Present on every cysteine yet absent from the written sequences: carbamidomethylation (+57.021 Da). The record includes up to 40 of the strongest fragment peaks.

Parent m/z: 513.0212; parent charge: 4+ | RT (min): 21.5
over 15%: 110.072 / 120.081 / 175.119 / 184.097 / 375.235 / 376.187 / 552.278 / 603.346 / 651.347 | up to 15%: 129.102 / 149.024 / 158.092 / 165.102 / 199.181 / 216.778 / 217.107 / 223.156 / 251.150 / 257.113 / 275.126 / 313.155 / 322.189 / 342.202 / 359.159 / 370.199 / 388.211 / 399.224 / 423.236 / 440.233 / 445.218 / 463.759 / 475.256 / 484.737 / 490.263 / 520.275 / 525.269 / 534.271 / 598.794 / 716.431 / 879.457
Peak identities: 175.12: y1 +R | 375.24: y3 +SL | 490.26: y4 +D | 603.35: y5 +I | 716.43: y6 +I | 399.22: y10+++ | 475.26: y11+++ +K[Succinyl] | 275.13: b2 +HH | 388.21: b3 +I | 525.27: b4 +H | 484.74: b7++ +TK[Succinyl]N | 534.27: b8++ +V | 598.79: b9++ +E | 445.22: b10+++ +H | 158.09: y1-NH3 | 879.46: y14-NH3++ | 257.11: b2-H2O | 370.20: b3-H2O | 342.20: internal IID | 110.07: Imm-H
Top candidate: HHIHTK[Succinyl]NVEHIIDSLR
Estimated probability: 99%
Other contenders: none in contention
Formula: C89H141N29O27 | Theoretical neutral mass: 2048.0552 Da | Mass error: +0.3 ppm | Intensity explained: 41% | Bonds covered: 13 of 15 | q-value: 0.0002 | Protein match: NAD kinase 2, mitochondrial (Nadk2, Q8C5H8) | Protein positions: 103-118 | Species: Mus musculus | Measured neutral mass: 2048.056 Da | Order not shown by the fragments: S14-L15

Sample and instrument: Organism: Mus musculus. Sample conditions: strain: C57BL/6; material: brain tissue; treatment: sham (saline injection); time: 3 days after surgery; extract: succinyllysine-enriched peptides. Proteolytic enzyme: trypsin. Acquisition details: instrument Q Exactive HF, fragmentation HCD.